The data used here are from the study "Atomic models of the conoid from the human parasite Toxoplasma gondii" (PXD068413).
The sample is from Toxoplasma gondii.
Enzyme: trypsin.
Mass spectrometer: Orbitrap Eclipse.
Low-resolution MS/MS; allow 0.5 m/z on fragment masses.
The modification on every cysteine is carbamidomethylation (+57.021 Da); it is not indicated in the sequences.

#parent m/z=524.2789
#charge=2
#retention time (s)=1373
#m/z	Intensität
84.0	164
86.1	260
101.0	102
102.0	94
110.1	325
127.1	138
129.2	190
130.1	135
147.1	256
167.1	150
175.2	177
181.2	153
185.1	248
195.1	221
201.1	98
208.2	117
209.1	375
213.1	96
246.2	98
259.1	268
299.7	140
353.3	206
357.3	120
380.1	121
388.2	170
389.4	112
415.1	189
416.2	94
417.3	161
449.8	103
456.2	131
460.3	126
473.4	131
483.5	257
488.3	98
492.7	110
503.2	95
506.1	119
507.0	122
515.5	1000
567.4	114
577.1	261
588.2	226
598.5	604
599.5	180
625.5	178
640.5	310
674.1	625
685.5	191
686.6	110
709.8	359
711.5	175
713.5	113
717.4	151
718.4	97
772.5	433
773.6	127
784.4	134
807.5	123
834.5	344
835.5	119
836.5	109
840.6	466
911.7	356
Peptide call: QM(ox)SSPLAAVK, confident, 99%
Chemical formula: C44H78N12O15S | Monoisotopic mass: 1046.5430 Da | Explained intensity: 32% | Neutral mass: 1046.543 Da
Fragment assignments: {"imm L/I": 86.1, "a1": 101.0, "y1-H2O": 129.2, "y1": 147.1, "y2": 246.2, "b2-NH3": 259.1, "y4": 388.2, "y9++": 460.3, "precursor-H2O++": 515.5, "y6": 598.5, "y6 iso1": 599.5, "y7": 685.5, "y7 iso1": 686.6, "y8": 772.5, "y8 iso1": 773.6, "b8-H2O": 784.4}